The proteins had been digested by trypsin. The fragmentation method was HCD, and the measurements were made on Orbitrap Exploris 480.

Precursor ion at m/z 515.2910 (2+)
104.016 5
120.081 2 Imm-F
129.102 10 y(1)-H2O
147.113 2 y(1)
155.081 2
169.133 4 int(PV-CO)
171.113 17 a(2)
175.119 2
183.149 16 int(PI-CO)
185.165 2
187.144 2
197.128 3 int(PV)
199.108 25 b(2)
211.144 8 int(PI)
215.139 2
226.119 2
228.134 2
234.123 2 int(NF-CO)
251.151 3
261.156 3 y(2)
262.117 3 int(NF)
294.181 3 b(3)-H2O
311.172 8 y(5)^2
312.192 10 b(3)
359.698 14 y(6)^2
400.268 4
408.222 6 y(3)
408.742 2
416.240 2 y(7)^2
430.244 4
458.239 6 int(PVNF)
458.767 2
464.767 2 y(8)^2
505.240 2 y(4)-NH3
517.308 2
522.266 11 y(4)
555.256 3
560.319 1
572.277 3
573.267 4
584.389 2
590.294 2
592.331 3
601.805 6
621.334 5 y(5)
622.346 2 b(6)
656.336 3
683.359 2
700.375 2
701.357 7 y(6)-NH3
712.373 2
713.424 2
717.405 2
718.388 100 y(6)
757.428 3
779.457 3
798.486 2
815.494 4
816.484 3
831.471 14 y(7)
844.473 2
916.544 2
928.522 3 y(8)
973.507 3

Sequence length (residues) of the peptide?
9 amino acid residues.

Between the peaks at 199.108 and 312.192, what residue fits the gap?
The residue mass of leucine or isoleucine (L/I) is 113.084, which matches the gap of 113.084.

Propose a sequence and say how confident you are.
  TPIPVNFNK: firm